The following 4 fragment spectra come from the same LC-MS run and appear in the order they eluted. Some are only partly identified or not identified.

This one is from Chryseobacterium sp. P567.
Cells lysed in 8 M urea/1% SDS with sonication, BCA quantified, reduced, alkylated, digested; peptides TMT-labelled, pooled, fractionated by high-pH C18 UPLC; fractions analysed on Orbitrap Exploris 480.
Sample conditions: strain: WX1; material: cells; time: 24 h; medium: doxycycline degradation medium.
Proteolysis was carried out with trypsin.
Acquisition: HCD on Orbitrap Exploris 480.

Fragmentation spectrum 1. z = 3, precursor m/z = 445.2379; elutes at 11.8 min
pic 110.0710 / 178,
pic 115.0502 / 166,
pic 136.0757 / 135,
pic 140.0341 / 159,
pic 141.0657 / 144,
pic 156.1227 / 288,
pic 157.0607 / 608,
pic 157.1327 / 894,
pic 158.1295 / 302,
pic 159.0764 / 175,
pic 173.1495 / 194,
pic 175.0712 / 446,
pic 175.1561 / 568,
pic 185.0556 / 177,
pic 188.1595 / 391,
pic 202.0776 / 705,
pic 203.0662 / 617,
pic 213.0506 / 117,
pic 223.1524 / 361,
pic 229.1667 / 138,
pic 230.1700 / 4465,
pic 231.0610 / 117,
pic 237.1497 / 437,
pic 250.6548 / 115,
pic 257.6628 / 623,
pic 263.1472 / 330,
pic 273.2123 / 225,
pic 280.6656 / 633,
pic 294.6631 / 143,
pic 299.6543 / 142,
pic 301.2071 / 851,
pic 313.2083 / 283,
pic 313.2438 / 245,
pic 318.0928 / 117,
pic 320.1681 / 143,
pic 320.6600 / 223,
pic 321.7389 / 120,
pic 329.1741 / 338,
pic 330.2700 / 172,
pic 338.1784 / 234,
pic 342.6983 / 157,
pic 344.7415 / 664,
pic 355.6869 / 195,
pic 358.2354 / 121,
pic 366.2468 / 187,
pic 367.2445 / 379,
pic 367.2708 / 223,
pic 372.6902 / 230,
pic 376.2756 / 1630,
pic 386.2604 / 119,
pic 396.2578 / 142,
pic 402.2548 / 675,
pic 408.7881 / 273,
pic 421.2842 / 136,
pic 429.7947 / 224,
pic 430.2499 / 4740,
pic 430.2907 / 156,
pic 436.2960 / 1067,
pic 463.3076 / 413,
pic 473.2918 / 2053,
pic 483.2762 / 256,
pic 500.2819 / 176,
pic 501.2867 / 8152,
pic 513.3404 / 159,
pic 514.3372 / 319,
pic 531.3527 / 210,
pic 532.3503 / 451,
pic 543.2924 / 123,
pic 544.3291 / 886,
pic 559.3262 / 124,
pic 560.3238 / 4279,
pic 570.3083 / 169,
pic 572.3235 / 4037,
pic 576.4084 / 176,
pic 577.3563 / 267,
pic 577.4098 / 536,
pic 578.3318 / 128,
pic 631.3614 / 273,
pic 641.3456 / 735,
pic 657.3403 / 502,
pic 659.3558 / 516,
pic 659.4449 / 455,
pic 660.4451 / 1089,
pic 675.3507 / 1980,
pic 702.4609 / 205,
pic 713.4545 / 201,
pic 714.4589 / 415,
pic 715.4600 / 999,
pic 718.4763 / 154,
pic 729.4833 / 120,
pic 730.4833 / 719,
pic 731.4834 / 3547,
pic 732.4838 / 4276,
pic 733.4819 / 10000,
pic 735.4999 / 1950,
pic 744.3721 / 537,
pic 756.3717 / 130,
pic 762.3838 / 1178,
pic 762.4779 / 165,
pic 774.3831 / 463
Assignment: [TMT6plex]-AEAASDD[Dehydrated]SK[TMT6plex] [tentative, 60%]; alternatively [TMT6plex]-AEAASDDS[Dehydrated]K[TMT6plex] [speculative, 25%]
Localization is not certain.
Annotation for the first candidate: int. AS-H2O 141.0657, int. D[Dehydrated]S-CO 157.0607, int. AS 159.0764, int. SD-CO 175.0712, int. D[Dehydrated]S 185.0556, int. SD 203.0662, int. DD[Dehydrated] 213.0506, y2-H2O++ 223.1524, whole tag 230.1700, a1 273.2123, y3++ 280.6656, b1 301.2071, y4-H2O++ 329.1741, y4++ 338.1784, y5-H2O++ 372.6902, y1 376.2756, a2 402.2548, b2 430.2499, y2 463.3076, a3 473.2918, b3-H2O 483.2762, b3 501.2867, y3-NH3 543.2924, a4 544.3291, y3 560.3238, b4 572.3235, a5 631.3614, b5-H2O 641.3456, y4-H2O 657.3403, b5 659.3558, y4 675.3507, y5-H2O 744.3721, b6-H2O 756.3717, y5 762.3838, b6 774.3831

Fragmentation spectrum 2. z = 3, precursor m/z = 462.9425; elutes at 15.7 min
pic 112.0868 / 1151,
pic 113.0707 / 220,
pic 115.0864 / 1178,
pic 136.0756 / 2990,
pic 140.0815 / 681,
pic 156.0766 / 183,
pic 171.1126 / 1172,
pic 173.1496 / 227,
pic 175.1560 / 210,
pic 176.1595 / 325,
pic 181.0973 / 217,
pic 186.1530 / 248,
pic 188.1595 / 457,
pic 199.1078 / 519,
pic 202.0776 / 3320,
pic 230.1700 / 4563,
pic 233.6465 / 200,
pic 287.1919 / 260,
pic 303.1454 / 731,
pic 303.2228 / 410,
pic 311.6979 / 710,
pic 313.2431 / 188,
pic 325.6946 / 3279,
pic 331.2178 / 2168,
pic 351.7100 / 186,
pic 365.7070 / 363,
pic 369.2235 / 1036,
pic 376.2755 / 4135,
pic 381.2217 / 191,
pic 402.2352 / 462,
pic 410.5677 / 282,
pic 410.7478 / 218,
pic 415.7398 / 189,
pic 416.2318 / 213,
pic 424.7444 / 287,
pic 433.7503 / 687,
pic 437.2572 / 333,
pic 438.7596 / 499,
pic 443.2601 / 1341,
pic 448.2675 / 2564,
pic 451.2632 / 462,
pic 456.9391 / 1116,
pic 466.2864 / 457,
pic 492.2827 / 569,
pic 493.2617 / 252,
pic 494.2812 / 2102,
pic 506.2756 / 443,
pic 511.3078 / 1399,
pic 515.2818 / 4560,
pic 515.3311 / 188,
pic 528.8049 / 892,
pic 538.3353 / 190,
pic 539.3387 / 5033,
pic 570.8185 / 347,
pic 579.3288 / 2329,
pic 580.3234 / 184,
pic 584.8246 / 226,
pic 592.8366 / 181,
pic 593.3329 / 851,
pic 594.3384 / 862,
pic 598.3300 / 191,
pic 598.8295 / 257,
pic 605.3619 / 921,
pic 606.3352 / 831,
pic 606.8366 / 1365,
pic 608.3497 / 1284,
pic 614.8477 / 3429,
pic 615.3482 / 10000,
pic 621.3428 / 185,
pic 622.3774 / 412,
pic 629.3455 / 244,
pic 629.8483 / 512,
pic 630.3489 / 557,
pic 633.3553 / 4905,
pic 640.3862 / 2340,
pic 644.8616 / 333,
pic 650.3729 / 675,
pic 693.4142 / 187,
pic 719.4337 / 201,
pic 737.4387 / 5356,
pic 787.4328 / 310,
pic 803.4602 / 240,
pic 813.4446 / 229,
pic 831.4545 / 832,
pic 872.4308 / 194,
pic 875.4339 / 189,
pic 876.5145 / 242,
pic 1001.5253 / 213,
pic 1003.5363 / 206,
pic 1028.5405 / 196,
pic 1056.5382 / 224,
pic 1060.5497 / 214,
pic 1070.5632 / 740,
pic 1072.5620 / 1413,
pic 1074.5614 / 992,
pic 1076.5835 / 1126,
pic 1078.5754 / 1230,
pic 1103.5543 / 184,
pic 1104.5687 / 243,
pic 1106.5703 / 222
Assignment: [TMT6plex]-TYRPTYK[TMT6plex] [firm, 99%]
Annotation: immonium R-NH3 112.0868, immonium Y 136.0756, whole tag 230.1700, a1 303.2228, b3++ 325.6946, b1 331.2178, b4-NH3++ 365.7070, y4++ 369.2235, y1 376.2755, b5-H2O++ 415.7398, b5-NH3++ 416.2318, b5++ 424.7444, y5-NH3++ 438.7596, precursor-H2O+++ 456.9391, a2 466.2864, b2 494.2812, b6++ 506.2756, y6++ 528.8049, y2 539.3387, y3-H2O 622.3774, b3-NH3 633.3553, y3 640.3862, y4-H2O 719.4337, y4 737.4387, b5-NH3 831.4545, y5-NH3 876.5145

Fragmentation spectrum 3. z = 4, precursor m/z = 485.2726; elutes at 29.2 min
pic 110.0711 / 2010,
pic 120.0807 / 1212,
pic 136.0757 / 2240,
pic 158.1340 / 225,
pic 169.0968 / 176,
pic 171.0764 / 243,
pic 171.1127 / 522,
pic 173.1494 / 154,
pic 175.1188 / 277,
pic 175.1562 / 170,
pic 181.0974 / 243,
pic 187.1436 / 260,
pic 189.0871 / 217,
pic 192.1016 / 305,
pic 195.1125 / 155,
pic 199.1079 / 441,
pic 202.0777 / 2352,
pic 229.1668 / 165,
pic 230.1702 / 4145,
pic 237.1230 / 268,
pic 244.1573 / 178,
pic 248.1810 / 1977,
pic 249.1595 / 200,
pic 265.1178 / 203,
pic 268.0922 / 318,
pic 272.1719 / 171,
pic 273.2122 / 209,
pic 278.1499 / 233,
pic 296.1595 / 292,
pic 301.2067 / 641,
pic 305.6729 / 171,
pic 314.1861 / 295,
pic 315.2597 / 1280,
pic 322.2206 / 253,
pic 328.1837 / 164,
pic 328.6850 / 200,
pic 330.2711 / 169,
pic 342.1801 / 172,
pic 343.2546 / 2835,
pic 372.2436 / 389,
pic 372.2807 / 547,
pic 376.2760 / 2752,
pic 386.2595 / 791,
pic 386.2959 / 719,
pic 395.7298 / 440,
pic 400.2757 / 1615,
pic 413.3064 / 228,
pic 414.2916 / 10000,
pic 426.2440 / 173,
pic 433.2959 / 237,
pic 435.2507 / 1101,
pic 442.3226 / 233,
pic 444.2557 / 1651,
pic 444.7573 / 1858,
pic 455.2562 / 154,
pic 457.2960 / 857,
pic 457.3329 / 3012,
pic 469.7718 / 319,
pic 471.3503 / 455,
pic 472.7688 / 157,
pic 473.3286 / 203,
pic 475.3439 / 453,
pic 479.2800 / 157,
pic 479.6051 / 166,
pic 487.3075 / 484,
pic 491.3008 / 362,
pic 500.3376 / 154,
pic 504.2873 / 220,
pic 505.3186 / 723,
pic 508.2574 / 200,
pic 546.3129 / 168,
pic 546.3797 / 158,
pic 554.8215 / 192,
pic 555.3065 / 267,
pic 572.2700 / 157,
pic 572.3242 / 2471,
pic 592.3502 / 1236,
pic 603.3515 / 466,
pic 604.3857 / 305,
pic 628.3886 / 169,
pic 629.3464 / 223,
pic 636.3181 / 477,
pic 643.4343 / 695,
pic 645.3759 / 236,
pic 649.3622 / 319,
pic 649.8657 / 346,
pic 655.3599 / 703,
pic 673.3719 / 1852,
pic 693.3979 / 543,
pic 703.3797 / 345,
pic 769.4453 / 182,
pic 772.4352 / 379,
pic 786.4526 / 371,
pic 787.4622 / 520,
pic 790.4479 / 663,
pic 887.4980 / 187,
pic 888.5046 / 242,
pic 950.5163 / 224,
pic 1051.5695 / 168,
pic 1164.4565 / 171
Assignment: [TMT6plex]-INDTIYTPPTSEK[TMT6plex] selected as M+1 [firm, 99%]
Annotation: immonium Y 136.0757, whole tag 230.1702, y2-H2O++ 244.1573, int. TPP-H2O 278.1499, int. TPP 296.1595, a1 315.2597, b1 343.2546, y1 376.2760, y5++ 395.7298, y6-H2O++ 435.2507, y6++ 444.2557, y6++ 13C 444.7573, b2 457.2960, y2-H2O 487.3075, y2 505.3186, b3 572.3242, y3 592.3502, a4 645.3759, b4-H2O 655.3599, b4 673.3719, y4 693.3979, y5-H2O 772.4352, b5 786.4526, b5 13C 787.4622, y5 790.4479, y6 887.4980, y6 13C 888.5046

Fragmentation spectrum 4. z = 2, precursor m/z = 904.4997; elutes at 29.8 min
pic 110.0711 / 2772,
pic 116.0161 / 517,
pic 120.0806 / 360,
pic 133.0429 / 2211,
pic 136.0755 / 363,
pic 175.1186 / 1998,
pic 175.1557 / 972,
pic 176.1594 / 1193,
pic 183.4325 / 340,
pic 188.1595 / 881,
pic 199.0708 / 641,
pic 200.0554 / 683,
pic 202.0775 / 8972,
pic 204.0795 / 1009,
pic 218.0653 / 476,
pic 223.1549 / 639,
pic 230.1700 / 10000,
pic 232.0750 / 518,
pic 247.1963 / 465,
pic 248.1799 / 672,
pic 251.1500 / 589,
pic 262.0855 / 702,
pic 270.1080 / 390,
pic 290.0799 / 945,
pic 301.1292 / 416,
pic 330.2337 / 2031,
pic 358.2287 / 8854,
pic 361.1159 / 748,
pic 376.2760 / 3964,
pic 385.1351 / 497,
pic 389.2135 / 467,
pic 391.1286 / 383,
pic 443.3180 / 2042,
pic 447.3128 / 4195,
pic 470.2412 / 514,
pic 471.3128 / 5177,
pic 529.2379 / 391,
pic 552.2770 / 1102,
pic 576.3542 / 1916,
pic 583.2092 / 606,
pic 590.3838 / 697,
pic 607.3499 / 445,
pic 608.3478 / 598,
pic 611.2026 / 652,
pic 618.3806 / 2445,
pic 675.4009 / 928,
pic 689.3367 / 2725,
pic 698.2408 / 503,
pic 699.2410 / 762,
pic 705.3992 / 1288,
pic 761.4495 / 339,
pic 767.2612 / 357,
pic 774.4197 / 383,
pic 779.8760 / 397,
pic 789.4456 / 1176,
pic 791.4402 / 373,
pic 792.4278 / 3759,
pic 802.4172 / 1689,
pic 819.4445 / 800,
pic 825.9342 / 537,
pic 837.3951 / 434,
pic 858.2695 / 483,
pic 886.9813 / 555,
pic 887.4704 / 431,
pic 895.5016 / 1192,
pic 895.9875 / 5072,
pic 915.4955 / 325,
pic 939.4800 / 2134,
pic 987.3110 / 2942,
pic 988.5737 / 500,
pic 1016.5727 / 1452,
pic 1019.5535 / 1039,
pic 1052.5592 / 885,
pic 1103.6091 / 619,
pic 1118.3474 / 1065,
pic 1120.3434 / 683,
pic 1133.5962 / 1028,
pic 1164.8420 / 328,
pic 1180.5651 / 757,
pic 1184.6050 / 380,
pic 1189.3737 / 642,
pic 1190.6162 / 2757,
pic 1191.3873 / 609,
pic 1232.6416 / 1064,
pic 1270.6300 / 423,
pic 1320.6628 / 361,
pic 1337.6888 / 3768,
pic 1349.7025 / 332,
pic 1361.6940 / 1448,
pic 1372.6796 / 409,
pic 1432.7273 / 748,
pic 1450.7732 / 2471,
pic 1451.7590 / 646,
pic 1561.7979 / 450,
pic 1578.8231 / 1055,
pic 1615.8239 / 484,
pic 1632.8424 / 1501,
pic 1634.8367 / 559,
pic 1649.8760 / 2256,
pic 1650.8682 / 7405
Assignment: [TMT6plex]-QIFGNNISEEAK[TMT6plex] [firm, 99%]
Annotation: immonium F 120.0806, whole tag 230.1700, a1 330.2337, b1 358.2287, y1 376.2760, a2 443.3180, y2 447.3128, b2 471.3128, y3 576.3542, a3 590.3838, b3 618.3806, b4 675.4009, y4 705.3992, a5 761.4495, y5-H2O 774.4197, b5 789.4456, y5 792.4278, precursor-H2O++ 895.5016, precursor-NH3++ 895.9875, a7 988.5737, b7 1016.5727, y7 1019.5535, b8 1103.6091, y8 1133.5962, y9 1190.6162, b9 1232.6416, y10-NH3 1320.6628, y10 1337.6888, b10 1361.6940, b11 1432.7273, y11 1450.7732